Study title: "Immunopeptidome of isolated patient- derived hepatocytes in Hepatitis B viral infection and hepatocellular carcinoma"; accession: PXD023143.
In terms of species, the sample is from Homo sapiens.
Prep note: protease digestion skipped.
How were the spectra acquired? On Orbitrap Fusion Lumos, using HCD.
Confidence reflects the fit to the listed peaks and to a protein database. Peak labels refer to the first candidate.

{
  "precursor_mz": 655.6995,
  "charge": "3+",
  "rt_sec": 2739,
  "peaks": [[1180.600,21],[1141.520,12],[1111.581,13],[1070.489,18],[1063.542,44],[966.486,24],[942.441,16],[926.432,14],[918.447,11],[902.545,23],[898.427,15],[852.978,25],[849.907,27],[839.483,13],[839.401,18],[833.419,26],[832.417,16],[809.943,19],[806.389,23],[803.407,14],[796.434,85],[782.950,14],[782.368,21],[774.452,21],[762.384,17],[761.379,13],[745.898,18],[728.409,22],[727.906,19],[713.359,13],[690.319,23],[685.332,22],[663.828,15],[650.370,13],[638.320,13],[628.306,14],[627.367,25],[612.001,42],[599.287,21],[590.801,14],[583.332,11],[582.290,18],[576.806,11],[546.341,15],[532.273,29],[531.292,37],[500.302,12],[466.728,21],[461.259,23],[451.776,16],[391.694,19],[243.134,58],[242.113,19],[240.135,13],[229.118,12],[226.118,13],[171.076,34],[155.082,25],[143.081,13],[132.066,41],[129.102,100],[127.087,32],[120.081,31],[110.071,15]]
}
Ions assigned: 966.49 y8 | 1063.54 y9 +P | 532.27 y9++ | 745.90 y13++ | 809.94 y14++ +K | 546.34 b5 | 774.45 b7 +VE | 902.55 b8 +K | 451.78 b8++ | 500.30 b9++ +P | 727.91 b13++ | 796.43 b14++ +H | 852.98 b15++ +I | 243.13 y2-H2O | 690.32 int PPQTEH | 110.07 Imm-H | 120.08 Imm-F | 728.41 b13++ iso1
First choice: FAKKAVEKPPQTEHIEL
Posterior probability: 99%
Mods: none
Chemical formula: C90H145N23O26
Theoretical neutral mass: 1964.0731 Da
Protein match: Liver carboxylesterase 1 (CES1, P23141)
Location: 551-567
Protein's organism: Homo sapiens
Neutral mass: 1964.077 Da